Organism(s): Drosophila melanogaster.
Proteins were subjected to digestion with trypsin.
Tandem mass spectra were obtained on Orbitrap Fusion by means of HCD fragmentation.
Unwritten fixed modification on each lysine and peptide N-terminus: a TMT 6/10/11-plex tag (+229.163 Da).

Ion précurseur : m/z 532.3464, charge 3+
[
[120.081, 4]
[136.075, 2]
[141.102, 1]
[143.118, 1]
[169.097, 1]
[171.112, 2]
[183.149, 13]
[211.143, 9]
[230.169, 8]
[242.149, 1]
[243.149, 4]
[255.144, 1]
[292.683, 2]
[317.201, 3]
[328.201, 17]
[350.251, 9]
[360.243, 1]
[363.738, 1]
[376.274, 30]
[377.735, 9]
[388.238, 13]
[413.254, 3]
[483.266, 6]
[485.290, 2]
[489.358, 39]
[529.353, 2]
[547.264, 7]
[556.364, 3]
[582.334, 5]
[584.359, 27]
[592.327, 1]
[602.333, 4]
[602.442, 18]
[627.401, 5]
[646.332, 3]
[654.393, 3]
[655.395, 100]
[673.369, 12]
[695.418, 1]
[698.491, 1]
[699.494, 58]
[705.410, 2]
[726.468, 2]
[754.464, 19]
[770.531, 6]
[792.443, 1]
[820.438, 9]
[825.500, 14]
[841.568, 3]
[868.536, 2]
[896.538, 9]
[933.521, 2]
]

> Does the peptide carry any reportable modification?
The answer is no.

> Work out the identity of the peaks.
376.274  y1 +K
489.358  y2 +I
602.442  y3 +L
699.494  y4 +P
350.251  y4++
770.531  y5 +A
841.568  y6 +A
317.201  b1 +S
388.238  b2 +A
485.290  b3 +P
584.359  b4 +V
655.395  b5 +A
754.464  b6 +V
825.500  b7 +A
896.538  b8 +A
360.243  a2
556.364  a4
627.401  a5
726.468  a6
141.102  internal AP-CO
143.118  internal VA-CO
169.097  internal AP
171.112  internal VA
183.149  internal PL-CO
211.143  internal PL
242.149  internal AVA
230.169  tag ion

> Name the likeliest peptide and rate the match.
{"SAPVAVAAPLIK": "99%"}

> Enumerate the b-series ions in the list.
b1, b2, b3, b4, b5, b6, b7 and b8.

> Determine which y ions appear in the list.
y1, y2, y3, y4, y5 and y6.

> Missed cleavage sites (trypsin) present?
There are none.

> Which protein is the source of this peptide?
Ccp84Ae (Ccp84Ae, O97062), residues 151 to 162.